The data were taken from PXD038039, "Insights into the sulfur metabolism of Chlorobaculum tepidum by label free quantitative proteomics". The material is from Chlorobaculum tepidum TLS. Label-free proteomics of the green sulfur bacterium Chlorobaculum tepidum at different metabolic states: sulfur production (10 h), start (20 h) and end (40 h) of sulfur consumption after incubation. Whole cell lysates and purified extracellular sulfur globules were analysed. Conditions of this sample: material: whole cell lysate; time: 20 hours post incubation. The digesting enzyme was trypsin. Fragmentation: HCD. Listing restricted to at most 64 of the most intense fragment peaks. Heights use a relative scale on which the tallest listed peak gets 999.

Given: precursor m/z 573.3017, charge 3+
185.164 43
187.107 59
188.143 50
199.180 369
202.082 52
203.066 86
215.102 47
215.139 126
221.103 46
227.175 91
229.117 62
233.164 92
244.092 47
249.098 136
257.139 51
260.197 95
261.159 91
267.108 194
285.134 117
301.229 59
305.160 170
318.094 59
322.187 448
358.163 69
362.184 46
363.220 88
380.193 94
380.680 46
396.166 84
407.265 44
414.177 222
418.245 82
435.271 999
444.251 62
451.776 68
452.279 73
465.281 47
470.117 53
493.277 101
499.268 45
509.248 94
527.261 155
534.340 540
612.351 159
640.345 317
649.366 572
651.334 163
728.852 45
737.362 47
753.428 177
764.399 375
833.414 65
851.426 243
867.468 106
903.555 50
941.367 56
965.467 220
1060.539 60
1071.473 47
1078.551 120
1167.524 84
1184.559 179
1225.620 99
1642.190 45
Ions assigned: 322.187: y2, 435.271: y3, 534.340: y4, 649.366: y5, 764.399: y6, 851.426: y7, 965.467: y8, 1078.551: y9, 1225.620: y10, 227.175: b2, 493.277: b4, 640.345: b5, 753.428: b6, 867.468: b7, 1184.559: b10, 305.160: y2-NH3, 418.245: y3-NH3, 833.414: y7-H2O, 1060.539: y9-H2O, 737.362: y12-H2O^2, 1167.524: b10-NH3, 199.180: a2, 465.281: a4, 612.351: a5, 187.107: int DV-CO, 202.082: int NS, 203.066: int SD, 215.102: int DV, 233.164: int FL-CO, 249.098: int EH-H2O, 257.139: int HF-CO, 261.159: int FL, 267.108: int EH, 285.134: int HF, 318.094: int SDD, 362.184: int LEH-H2O, 380.193: int LEH, 396.166: int EHF-H2O, 414.177: int EHF, 527.261: int LEHF
Candidate: LLEHFLNSDDVIFR (confidence 0.99)
Modified residues: none
Calculated monoisotopic mass: 1716.8835 Da
Mass error: -0.1 ppm
Share of listed intensity explained: 82%
Bond coverage: 10 of 13
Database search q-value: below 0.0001
Residues the ladder does not order: E3-H4, F13-R14